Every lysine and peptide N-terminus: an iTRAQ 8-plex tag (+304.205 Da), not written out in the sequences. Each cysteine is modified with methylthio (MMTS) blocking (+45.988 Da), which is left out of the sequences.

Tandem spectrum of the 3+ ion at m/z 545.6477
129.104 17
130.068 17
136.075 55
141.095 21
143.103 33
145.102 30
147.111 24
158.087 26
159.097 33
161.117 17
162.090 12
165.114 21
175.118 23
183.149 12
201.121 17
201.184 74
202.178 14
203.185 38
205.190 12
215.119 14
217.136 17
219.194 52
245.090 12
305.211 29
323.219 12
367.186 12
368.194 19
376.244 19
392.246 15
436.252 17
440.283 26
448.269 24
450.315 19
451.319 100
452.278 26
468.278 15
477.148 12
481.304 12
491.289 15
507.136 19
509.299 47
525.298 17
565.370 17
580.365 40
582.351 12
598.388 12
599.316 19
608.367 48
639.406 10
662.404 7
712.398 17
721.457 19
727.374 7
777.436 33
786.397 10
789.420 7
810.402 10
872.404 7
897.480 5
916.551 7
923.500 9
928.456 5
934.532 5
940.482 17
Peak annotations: tag ion (305.211), y1 (451.319), b1 (452.278), a2 (481.304), b2-H2O (491.289), b2 (509.299), a3 (580.365), y2 (598.388), b3 (608.367), b4 (721.457), b6 (923.500)
Sequences that fit:
#1 FGVLSDNFK (99%)
Molecular formula: C62[13C]14H119N17[15N]2O20
Explained intensity: 26%
Bond coverage: 7 of 8
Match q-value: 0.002
From protein: Amidophosphoribosyltransferase (PPAT, Q06203)
Organism: Homo sapiens
Precursor neutral mass: 1633.921 Da

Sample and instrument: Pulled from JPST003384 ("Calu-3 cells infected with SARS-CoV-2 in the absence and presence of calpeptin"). Organism: Homo sapiens. Sample details: strain: Calu-3; material: cells. Proteins were proteolysed with trypsin. Which instrument? TripleTOF 5600.